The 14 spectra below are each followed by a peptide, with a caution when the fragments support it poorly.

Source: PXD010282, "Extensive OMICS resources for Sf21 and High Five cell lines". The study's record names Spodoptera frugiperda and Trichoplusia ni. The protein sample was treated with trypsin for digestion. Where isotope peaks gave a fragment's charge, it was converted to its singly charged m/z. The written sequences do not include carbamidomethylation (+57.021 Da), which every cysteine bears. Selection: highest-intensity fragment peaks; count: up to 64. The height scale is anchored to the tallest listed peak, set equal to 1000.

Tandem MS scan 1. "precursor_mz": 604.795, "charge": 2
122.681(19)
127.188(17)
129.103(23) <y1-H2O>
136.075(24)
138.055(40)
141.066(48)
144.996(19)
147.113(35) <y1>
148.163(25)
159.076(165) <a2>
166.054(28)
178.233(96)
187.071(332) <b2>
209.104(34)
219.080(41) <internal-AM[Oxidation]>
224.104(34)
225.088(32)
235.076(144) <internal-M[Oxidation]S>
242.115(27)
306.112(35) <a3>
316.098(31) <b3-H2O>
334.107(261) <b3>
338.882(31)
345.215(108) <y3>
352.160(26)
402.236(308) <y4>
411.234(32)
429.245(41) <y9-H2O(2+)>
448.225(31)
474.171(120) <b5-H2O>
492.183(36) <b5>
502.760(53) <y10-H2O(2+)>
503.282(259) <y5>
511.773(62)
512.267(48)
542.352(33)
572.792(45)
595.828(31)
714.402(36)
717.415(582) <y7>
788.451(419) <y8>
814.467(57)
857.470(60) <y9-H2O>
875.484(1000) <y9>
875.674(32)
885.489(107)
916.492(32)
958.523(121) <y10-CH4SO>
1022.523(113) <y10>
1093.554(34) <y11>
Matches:
  N[Deamidated]AM[Oxidation]SAITTGPTK: 99%
Monoisotopic mass: 1207.5755 Da
Explained intensity: 81%
Protein: THO complex subunit 4 isoform X1 (LOC113499040, A0A7E5W3G4)
Order taken from the database: I6-T7, P10-T11

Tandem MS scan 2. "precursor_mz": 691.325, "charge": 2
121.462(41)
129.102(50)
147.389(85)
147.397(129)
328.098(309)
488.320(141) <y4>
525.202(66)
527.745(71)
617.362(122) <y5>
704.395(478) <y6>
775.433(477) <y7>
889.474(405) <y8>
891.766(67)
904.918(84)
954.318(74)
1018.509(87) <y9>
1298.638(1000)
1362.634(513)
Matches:
  QSM[Oxidation]ENASELLSR with an M+1 precursor: 99%
Monoisotopic mass: 1379.6351 Da
Explained intensity: 41%
Order taken from the database: Q1-M3, L9-R12

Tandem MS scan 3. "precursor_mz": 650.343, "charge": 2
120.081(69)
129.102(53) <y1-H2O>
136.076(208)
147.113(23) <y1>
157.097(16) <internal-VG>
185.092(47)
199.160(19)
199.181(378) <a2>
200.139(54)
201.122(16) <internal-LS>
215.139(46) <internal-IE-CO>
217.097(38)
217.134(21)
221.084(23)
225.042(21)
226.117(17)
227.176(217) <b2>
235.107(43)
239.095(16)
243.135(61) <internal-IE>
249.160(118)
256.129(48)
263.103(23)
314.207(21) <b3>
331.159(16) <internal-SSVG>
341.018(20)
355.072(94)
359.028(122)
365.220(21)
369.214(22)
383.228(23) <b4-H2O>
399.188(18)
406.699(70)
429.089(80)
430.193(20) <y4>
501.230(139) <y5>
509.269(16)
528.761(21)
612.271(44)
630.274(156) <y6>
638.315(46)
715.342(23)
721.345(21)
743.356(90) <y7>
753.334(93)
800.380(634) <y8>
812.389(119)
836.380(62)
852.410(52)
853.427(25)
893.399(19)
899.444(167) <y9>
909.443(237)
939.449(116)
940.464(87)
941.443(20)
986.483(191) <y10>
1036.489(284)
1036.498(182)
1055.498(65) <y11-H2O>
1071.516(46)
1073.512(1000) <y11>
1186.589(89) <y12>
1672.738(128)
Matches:
  ILSSVGIEAD[Dehydrated]GEK: 65%
  ILSSVGIEADGE[Dehydrated]K: 20%
The peaks do not settle the modification site.

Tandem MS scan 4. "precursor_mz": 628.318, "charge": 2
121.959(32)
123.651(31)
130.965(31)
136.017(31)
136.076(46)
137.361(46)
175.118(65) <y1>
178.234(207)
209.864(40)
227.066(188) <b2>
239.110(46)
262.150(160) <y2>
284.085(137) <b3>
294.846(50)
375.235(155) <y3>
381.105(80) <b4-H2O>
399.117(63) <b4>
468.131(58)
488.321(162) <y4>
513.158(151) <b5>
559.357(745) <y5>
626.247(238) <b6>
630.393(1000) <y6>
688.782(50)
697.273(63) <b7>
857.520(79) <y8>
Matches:
  EN[Ammonia-loss]GDNLAALLSR: 75%

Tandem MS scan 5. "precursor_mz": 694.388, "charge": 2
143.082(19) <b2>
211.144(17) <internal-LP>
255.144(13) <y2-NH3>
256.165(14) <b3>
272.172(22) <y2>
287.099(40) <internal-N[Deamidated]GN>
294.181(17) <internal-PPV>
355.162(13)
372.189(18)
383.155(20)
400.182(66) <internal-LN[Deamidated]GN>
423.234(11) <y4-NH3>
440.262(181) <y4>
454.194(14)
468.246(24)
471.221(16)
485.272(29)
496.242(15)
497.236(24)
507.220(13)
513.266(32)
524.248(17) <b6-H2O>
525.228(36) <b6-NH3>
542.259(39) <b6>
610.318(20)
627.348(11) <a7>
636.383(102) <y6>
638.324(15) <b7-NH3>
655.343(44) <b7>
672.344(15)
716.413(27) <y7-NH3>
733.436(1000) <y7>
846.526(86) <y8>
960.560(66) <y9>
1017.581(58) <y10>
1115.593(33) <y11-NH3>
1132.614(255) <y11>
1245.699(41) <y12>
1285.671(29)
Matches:
  AALN[Deamidated]GNLPPVPAPR: 99%
Monoisotopic mass: 1386.7619 Da
Explained intensity: 89%
Protein: Uncharacterized protein LOC113492663 (LOC113492663, A0A7E5VCN3)
Order taken from the database: P9-V10, P11-A12, P13-R14

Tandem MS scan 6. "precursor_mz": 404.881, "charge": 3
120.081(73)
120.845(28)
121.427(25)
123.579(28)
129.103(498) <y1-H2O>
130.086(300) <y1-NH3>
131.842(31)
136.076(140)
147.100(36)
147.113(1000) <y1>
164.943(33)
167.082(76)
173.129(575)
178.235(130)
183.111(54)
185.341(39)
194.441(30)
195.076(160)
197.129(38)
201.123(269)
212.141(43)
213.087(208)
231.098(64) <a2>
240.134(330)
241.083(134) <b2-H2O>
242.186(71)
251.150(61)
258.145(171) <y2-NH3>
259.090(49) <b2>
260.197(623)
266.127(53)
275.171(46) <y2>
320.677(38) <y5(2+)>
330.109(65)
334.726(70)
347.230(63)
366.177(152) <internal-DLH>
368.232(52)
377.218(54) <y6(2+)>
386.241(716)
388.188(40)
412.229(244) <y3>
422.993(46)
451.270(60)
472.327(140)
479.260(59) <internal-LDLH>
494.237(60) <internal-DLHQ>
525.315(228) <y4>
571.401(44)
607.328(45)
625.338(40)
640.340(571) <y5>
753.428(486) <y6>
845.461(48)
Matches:
  EESLLDLHQK with an M+1 precursor: 99%
Monoisotopic mass: 1210.6194 Da
Explained intensity: 48%
Order taken from the database: S3-L4

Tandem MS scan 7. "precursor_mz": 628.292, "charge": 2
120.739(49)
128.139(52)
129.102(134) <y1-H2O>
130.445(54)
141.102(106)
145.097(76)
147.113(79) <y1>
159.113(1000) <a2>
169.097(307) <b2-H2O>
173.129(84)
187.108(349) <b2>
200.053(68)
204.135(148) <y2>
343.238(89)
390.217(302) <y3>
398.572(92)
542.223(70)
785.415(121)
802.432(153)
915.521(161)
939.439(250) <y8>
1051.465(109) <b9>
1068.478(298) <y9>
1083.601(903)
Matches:
  SVESGNQYWGK with an M+1 precursor: 99%
Monoisotopic mass: 1253.5677 Da
Explained intensity: 59%
Order taken from the database: S1-V2, S4-Y8

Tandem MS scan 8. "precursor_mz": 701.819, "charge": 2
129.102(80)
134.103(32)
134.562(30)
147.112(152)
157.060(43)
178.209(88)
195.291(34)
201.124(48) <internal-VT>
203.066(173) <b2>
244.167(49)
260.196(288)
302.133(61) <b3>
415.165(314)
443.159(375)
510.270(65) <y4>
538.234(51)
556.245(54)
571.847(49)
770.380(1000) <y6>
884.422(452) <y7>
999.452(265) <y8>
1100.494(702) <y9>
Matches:
  SDVTDNPYSTFR with an M+1 precursor: 99%
Monoisotopic mass: 1400.6208 Da
Explained intensity: 63%
Order taken from the database: S1-D2, P7-Y8, S9-R12

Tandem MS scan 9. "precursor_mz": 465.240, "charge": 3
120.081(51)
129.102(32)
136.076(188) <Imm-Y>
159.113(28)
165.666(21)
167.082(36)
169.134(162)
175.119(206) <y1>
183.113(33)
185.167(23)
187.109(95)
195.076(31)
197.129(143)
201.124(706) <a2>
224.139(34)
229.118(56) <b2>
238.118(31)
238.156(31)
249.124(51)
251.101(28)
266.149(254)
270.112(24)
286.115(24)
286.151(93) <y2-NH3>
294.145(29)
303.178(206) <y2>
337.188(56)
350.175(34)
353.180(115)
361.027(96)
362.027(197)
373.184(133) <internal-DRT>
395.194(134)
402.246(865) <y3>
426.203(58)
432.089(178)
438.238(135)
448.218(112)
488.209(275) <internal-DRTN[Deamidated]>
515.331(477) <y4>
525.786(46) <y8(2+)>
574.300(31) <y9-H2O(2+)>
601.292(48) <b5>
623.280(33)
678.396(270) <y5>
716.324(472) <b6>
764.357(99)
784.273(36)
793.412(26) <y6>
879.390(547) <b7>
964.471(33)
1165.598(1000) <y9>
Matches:
  DLDRTN[Deamidated]YIVQR: 99%
Monoisotopic mass: 1392.6997 Da
Explained intensity: 70%
Protein: aldehyde dehydrogenase (NAD(+)) (LOC113503573, A0A7E5WMP6)
Order taken from the database: D1-L2, R4-T5

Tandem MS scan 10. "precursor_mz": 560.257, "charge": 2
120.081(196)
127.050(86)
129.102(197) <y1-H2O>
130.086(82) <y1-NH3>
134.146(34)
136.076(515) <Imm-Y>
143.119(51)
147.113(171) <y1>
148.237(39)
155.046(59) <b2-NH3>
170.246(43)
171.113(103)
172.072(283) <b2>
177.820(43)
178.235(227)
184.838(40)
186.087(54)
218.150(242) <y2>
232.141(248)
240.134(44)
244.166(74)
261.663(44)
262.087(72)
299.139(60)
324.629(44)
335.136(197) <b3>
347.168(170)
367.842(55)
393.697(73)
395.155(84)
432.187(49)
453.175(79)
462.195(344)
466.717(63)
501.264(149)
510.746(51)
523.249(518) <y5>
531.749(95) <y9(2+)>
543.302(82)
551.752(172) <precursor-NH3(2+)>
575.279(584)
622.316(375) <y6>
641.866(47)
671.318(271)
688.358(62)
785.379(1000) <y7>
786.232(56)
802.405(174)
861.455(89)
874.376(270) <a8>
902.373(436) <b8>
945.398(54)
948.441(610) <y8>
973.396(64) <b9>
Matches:
  GNYYVPGEAK with a sodium ion in place of a proton (+21.982 Da); the site is not settled: 90%

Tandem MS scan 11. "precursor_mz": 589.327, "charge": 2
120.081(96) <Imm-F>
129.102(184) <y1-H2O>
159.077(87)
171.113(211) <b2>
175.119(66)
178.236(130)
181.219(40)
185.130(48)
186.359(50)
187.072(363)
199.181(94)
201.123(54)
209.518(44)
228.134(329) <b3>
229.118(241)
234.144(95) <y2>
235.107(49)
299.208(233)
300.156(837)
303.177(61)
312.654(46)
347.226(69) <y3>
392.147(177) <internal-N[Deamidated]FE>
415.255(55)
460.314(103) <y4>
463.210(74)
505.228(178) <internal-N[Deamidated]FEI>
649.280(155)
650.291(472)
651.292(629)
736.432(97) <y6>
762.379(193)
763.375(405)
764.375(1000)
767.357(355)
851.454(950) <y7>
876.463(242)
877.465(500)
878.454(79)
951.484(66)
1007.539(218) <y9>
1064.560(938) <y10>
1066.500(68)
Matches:
  IGGVN[Deamidated]FEILSK: 98%
Monoisotopic mass: 1176.6390 Da
Explained intensity: 35%
Order taken from the database: F6-E7, S10-K11

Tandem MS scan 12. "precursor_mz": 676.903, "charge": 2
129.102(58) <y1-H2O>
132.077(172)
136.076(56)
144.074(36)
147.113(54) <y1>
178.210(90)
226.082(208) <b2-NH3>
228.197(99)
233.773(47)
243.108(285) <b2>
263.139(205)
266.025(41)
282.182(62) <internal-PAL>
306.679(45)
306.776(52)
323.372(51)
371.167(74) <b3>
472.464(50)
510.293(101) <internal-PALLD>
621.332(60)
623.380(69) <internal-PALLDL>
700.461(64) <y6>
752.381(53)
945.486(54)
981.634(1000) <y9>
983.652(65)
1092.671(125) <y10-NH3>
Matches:
  NQQPALLDLVLK with an M+1 precursor: 85%
Monoisotopic mass: 1350.7871 Da
Explained intensity: 64%
Protein: Nucleolar complex protein 2 homolog (LOC113493303, A0A7E5VFF9)
Order taken from the database: N1-Q2, P4-L6, L7-L11

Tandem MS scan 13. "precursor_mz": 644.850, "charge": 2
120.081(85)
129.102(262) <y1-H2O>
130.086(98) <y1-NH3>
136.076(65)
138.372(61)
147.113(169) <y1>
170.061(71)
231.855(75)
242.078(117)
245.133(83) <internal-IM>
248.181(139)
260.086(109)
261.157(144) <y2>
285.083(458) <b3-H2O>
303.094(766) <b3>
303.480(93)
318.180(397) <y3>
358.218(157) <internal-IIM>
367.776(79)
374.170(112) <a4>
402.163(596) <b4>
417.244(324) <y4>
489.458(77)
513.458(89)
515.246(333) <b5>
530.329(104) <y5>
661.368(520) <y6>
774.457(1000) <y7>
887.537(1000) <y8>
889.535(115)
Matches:
  [Carbamyl]-GSDVIIMLVGNK: 90%
Monoisotopic mass: 1287.6857 Da
Explained intensity: 85%
Order taken from the database: G1-D3

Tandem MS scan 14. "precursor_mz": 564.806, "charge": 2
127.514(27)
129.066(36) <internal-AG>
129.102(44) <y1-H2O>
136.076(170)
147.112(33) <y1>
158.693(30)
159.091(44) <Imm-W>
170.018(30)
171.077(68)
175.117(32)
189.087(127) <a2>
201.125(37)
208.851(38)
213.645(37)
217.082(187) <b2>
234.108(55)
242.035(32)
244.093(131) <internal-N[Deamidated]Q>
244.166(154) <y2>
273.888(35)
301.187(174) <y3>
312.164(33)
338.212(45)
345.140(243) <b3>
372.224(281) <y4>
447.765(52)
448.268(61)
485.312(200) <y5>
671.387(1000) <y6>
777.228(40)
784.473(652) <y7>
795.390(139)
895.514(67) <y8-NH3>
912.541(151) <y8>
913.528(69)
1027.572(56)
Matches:
  TN[Deamidated]QIWIAGPK: 98%
Monoisotopic mass: 1127.5975 Da
Explained intensity: 76%
Order taken from the database: T1-N2